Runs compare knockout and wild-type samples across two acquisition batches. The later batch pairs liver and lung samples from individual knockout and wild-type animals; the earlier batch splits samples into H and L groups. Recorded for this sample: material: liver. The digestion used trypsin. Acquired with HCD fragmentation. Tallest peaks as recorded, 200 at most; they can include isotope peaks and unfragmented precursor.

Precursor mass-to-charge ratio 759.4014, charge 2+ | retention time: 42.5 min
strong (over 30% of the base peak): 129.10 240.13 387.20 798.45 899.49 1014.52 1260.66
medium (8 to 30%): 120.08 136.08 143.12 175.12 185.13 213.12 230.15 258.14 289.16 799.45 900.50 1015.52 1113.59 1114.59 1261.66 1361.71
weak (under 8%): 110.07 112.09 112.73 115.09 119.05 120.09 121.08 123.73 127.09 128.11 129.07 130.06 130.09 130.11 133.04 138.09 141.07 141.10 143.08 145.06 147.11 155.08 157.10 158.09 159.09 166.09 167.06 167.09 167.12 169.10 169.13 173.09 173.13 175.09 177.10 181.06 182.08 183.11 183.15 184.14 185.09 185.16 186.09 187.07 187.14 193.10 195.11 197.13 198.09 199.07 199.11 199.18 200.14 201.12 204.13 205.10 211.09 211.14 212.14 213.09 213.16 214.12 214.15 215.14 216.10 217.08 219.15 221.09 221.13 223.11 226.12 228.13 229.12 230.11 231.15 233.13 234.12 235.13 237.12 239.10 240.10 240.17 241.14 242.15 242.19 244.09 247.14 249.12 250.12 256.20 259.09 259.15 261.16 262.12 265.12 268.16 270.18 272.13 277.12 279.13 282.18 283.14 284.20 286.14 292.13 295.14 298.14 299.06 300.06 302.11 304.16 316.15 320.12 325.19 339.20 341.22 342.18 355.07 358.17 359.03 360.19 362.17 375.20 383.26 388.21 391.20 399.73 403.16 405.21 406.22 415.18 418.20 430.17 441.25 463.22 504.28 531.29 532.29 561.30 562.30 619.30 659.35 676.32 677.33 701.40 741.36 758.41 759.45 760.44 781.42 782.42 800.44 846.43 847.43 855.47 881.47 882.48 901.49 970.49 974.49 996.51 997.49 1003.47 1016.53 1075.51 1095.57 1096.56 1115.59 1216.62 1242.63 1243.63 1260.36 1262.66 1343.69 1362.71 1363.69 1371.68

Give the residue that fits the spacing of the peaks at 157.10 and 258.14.
The two peaks differ by 101.04; this matches threonine (T), residue mass 101.05.

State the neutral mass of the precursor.
1516.788 Da, found by subtracting 1.00728 from the m/z and multiplying the difference by 2.

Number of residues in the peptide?
13 residues long.

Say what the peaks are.
R-NH3 immonium at 112.09; F immonium at 120.08; F immonium 13C at 121.08; PG-CO internal at 127.09; a1 at 129.10; a1 13C at 130.11; PG internal at 155.08; b1 at 157.10; y1-NH3 at 158.09; y1 at 175.12; DT-H2O internal at 199.07; TP internal at 199.11; EN-CO internal at 216.10; DT internal at 217.08; FV-CO internal at 219.15; TF-CO internal at 221.13; a2 at 230.15; a2 13C at 231.15; b2-H2O at 240.13; b2-H2O 13C at 241.14; EN internal at 244.09; FV internal at 247.14; TF internal at 249.12; TF internal 13C at 250.12; b2 at 258.14; b2 13C at 259.15; PGI internal at 268.16; y2-NH3 at 272.13; GII internal at 284.20; y2 at 289.16; VDT-H2O internal at 298.14; VDT internal at 316.15; FVD internal at 362.17; b3-H2O at 387.20; b3-H2O 13C at 388.21; y7 2+ at 399.73; b3 at 405.21; b3 13C at 406.22; y3 at 418.20; y8-H2O 2+ at 441.25; TFVD internal at 463.22; b4 at 504.28; y4 at 531.29; b5 at 619.30; y6 at 701.40; y7-NH3 at 781.42; y7-NH3 13C at 782.42; y7 at 798.45; y7 13C at 799.45; y8 at 899.49; y8 13C at 900.50; y9-H2O at 996.51; y9-NH3 at 997.49; y9 at 1014.52; y9 13C at 1015.52; y9 13C2 at 1016.53; y10-H2O at 1095.57; y10 at 1113.59; y10 13C at 1114.59; y10 13C2 at 1115.59; y11 at 1260.66; y11 13C at 1261.66; y11 13C2 at 1262.66; b12 at 1343.69; y12 at 1361.71; y12 13C at 1362.71

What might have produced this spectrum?
#1 [Carbamidomethyl]-VTFVDTPGIIENR	high, 85%

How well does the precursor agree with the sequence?
Compared with the calculated m/z (759.4016), the error amounts to -0.2 ppm.

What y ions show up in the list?
y1, y2, y3, y4, y6, y7, y8, y9, y10, y11 and y12.

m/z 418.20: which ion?
m/z 418.20 is due to y3, that is, the last 3 residues (ENR), charge 1+.